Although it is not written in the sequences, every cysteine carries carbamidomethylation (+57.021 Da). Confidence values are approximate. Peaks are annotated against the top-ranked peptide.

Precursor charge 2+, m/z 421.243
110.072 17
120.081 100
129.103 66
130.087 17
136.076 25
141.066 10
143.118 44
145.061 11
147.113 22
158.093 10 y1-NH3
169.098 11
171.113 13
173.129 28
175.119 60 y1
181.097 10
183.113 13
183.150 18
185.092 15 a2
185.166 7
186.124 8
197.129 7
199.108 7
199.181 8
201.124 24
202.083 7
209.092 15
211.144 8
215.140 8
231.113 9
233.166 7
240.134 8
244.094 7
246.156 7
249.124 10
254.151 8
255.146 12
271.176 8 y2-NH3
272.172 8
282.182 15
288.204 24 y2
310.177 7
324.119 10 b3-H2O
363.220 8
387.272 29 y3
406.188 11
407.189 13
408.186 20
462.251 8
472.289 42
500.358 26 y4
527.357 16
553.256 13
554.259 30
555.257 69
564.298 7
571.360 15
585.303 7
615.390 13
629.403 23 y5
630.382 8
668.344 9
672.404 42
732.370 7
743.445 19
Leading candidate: DPEIVLR
Confidence: very strong, 99%
Calculated mass: 840.4705 Da | Explained intensity: 18% | Backbone bonds with an ion: 5 of 6 | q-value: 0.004

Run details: The digest was prepared with trypsin. The fragmentation method was HCD, and the measurements were made on Orbitrap Fusion Lumos.